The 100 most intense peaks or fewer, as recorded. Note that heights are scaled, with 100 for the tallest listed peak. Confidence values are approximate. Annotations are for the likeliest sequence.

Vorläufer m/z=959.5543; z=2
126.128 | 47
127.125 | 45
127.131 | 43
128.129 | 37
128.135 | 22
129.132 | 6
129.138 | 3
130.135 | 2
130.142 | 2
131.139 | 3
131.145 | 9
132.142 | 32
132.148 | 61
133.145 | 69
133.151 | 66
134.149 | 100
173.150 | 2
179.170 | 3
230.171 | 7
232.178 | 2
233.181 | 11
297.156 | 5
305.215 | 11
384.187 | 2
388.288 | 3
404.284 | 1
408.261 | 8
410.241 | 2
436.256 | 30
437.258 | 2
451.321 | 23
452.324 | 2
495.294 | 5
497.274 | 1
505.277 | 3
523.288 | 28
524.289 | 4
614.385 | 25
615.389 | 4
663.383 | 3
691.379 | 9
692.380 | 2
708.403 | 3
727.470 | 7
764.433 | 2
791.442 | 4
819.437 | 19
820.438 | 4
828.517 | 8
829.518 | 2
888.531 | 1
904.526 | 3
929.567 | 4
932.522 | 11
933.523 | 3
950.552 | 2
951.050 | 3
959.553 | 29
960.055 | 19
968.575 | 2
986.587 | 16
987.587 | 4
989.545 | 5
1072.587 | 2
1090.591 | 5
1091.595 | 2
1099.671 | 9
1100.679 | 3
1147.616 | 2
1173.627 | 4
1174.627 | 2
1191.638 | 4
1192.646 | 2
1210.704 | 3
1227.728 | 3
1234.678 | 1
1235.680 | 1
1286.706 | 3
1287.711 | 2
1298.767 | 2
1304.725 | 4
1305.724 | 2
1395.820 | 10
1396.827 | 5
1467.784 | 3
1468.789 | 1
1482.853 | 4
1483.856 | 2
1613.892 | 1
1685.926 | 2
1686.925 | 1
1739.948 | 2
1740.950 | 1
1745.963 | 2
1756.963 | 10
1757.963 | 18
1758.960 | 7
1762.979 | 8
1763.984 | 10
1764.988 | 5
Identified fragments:
451.321: y1 +K[TMTpro]
614.385: y2 +Y
727.470: y3 +I
828.517: y4 +T
929.567: y5 +T
986.587: y6 +G
1099.671: y7 +L
1227.728: y8 +Q
1298.767: y9 +A
1395.820: y10 +P
1482.853: y11 +S
436.256: b1 +[TMTpro]-M
523.288: b2 +S
691.379: b4 +PA
819.437: b5 +Q
932.522: b6 +L
989.545: b7 +G
1090.591: b8 +T
1191.638: b9 +T
1304.725: b10 +I
1467.784: b11 +Y
968.575: y6-H2O
1210.704: y8-NH3
505.277: b2-H2O
1072.587: b8-H2O
1173.627: b9-H2O
1286.706: b10-H2O
408.261: a1
495.294: a2
663.383: a4
791.442: a5
904.526: a6
950.552: precursor-H2O++
959.553: precursor++
297.156: int PAQ
384.187: int SPAQ
410.241: int PAQL
305.215: cleaved tag
126.128: reporter
127.125: reporter
127.131: reporter
128.129: reporter
128.135: reporter
129.132: reporter
129.138: reporter
130.135: reporter
130.142: reporter
131.139: reporter
131.145: reporter
132.142: reporter
132.148: reporter
133.145: reporter
133.151: reporter
134.149: reporter
437.258: b1 isotope
452.324: y1 isotope
524.289: b2 isotope
615.389: y2 isotope
692.380: b4 isotope
820.438: b5 isotope
829.518: y4 isotope
933.523: b6 isotope
951.050: precursor-H2O++ isotope
960.055: precursor++ isotope
987.587: y6 isotope
1091.595: b8 isotope
1100.679: y7 isotope
1174.627: b9-H2O isotope
1192.646: b9 isotope
1287.711: b10-H2O isotope
1305.724: b10 isotope
1396.827: y10 isotope
1468.789: b11 isotope
1483.856: y11 isotope
Peptide call: [TMTpro]-MSPAQLGTTIYK[TMTpro] [0.99]
Explained intensity: 90%
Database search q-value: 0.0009
Protein match: Succinate--CoA ligase [ADP/GDP-forming] subunit alpha, mitochondrial (SUCLG1, P53597)
Position in protein: 327-338
Residues the ladder does not order: none

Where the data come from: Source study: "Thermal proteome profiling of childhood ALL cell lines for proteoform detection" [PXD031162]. The sample is from Homo sapiens. Experimental condition: material: cells; health: childhood B cell precursor acute lymphoblastic leukemia; extract: soluble protein after heat treatment; fraction: 56. The enzyme used for digestion was trypsin. The peptide ions were fragmented by HCD; the mass spectrometer was Q Exactive HF.